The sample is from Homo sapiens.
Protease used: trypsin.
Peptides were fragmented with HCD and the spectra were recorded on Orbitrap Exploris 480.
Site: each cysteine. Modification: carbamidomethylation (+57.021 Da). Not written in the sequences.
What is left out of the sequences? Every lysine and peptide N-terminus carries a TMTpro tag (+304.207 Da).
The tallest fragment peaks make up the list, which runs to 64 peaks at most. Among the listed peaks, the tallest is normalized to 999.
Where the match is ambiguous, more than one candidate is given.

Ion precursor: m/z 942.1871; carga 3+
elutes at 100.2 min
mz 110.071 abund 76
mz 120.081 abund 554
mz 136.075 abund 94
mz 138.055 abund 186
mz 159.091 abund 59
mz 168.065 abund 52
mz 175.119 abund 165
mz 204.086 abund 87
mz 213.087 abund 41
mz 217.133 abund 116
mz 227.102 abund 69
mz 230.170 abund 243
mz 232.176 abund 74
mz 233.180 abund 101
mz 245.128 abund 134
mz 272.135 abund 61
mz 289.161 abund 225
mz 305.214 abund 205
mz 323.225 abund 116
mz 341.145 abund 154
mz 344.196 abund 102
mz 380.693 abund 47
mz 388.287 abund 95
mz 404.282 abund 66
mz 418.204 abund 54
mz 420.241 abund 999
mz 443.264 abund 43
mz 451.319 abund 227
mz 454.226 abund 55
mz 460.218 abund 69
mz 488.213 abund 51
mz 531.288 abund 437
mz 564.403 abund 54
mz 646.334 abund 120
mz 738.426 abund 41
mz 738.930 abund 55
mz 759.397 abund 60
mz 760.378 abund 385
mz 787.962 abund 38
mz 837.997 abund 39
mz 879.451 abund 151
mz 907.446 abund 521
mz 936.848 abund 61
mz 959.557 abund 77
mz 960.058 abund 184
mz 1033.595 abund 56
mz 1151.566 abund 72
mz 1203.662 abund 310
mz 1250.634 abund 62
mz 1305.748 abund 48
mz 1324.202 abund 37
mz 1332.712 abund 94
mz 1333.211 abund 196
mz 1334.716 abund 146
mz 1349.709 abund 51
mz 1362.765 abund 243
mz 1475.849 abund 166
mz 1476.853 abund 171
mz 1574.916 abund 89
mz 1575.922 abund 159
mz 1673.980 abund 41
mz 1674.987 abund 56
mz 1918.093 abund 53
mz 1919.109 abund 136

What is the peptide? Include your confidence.
DPENFPFVVLGNKIDLENR (very strong)

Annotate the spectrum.
ion	m/z
imm. F	120.08
y1	175.12
int FP-CO	217.13
int PE	227.10
int FP	245.13
y2-NH3	272.14
y2	289.16
cleaved tag	305.21
int PEN	341.15
int PFV	344.20
y3	418.20
b1	420.24
int PFVV	443.26
int PENF	488.21
y4	531.29
b3	646.33
y10++	738.43
y10++ isotope	738.93
y6	759.40
b4	760.38
y11++	787.96
a5	879.45
b5	907.45
y14++	959.56
b7	1151.57
b8	1250.63
y8	1305.75
b9	1349.71
y9	1362.77
y10	1475.85
y10 isotope	1476.85
y11	1574.92
y11 isotope	1575.92
y12	1673.98
y12 isotope	1674.99
y14	1918.09

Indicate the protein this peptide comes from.
Ras-related protein Rab-7a (RAB7A, P51149), residues 114 to 132.

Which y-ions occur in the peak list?
y1, y2, y3, y4, y6, y8, y9, y10, y11, y12 and y14.

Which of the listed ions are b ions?
b1, b3, b4, b5, b7, b8 and b9.

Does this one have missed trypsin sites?
1 missed: after K13.